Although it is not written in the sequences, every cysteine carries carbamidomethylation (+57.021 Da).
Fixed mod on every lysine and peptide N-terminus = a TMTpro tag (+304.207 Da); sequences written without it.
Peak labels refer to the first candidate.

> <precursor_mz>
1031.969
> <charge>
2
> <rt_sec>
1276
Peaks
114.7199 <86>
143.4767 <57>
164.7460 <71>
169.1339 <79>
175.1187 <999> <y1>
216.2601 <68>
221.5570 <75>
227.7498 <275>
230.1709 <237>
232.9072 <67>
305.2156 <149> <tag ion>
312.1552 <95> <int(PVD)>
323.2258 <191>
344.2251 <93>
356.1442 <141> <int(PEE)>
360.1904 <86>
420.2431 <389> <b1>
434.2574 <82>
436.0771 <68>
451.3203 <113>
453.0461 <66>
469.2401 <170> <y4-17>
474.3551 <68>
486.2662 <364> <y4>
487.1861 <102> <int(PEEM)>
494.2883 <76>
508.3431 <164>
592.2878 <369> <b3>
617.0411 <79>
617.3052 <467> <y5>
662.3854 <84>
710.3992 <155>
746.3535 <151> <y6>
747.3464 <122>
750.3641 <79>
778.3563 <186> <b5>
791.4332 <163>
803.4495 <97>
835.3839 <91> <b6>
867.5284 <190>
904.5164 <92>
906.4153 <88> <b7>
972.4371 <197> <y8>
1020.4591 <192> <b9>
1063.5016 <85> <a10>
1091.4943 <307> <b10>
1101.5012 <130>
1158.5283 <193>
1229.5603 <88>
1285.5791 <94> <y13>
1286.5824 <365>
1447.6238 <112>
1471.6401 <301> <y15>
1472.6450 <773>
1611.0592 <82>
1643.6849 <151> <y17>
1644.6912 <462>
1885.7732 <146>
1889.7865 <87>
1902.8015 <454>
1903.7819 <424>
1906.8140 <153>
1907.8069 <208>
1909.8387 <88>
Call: DGDGEGAGGAPEEMPVDR
Estimated confidence: high
Mods: only the fixed ones
Protein: Retinoic acid receptor RXR-beta (RXRB, P28702)
Organism: Homo sapiens
Order not shown by the fragments: G2-D3, G4-E5, P11-E12, P15-D17

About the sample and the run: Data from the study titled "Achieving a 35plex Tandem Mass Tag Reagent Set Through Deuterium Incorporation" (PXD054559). Sample: Homo sapiens. Recorded for this sample: material: cells. enzyme=trypsin. Note that fragmentation was by HCD.